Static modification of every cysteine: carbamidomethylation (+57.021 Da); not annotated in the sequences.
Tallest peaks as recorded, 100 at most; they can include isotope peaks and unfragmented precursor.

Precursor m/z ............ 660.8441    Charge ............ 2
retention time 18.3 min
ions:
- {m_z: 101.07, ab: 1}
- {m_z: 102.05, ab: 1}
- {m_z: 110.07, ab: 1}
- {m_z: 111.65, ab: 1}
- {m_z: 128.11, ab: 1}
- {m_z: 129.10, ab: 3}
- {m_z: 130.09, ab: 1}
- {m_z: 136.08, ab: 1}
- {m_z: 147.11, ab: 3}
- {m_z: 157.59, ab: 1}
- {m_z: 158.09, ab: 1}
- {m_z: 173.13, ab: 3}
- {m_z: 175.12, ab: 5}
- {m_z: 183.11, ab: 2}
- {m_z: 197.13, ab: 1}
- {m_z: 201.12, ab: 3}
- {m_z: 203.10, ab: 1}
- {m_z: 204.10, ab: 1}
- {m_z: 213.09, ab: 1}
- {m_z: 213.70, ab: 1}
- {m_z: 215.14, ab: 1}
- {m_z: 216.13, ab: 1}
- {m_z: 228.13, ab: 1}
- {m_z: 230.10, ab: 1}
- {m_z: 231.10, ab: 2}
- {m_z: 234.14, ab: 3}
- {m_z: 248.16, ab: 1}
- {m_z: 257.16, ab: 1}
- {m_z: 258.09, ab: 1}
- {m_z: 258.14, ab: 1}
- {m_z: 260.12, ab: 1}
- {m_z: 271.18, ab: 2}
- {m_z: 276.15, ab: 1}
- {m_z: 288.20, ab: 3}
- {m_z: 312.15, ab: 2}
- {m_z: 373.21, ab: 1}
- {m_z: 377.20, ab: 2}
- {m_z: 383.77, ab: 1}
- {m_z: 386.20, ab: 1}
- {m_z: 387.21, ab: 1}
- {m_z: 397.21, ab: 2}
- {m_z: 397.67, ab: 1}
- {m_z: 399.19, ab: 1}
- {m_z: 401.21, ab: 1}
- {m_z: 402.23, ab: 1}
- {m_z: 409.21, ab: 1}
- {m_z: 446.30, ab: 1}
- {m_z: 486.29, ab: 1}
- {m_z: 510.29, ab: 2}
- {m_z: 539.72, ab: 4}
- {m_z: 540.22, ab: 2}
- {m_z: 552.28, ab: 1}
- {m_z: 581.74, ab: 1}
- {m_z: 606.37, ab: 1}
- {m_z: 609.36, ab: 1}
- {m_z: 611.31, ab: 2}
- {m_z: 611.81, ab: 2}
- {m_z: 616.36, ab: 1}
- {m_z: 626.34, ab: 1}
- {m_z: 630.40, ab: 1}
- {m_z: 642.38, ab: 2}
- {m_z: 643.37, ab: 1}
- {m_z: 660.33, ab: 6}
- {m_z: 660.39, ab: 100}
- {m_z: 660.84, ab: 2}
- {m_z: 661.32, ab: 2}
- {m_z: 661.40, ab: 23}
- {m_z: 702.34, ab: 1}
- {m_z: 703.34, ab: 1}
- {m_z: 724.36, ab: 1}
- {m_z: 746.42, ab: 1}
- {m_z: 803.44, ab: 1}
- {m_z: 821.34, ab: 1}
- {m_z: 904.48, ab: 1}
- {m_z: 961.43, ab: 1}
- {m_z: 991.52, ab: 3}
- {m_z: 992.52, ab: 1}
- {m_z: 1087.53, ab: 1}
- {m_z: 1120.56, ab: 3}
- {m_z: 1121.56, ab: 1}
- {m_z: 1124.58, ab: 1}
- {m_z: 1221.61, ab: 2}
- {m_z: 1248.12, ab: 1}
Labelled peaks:
- Imm-E, 102.05
- Imm-H, 110.07
- y1-H2O, 129.10
- y1-NH3, 130.09
- Imm-Y, 136.08
- y1, 147.11
- a2, 173.13
- b2-H2O, 183.11
- b2, 201.12
- internal-TE-CO, 203.10
- internal-TE-H2O, 213.09
- y2-H2O, 216.13
- internal-TE, 231.10
- y2, 234.14
- b3-H2O, 312.15
- y3, 397.21
- b4-H2O, 399.19
- y4, 510.29
- y5, 609.36
- y11++, 611.31
- y11++ 13C, 611.81
- p++, 660.84
- y6, 746.42
- y7, 803.44
- y8, 904.48
- y9, 991.52
- y9 13C, 992.52
- b10, 1087.53
- y10, 1120.56
- y10 13C, 1121.56
- y11, 1221.61
Assignment: VTESTGHVLYSK
Match confidence: very strong
Molecular formula: C58H93N15O20
Theoretical neutral mass: 1319.6721 Da
Precursor error: +1.1 ppm
Cleavages seen: 11 of 11
From protein: Transmembrane emp24 domain-containing protein 10-like (LOC116291098, A0A6P8HEC6)
Neutral mass: 1319.674 Da

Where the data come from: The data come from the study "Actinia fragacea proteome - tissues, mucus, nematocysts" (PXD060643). Taxonomy: Actinia fragacea. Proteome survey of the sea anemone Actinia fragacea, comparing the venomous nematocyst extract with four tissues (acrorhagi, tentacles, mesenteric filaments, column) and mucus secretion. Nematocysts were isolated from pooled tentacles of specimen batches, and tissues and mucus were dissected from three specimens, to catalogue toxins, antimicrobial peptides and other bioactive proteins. Protease used: trypsin. Mass spectrometer used: Q Exactive HF.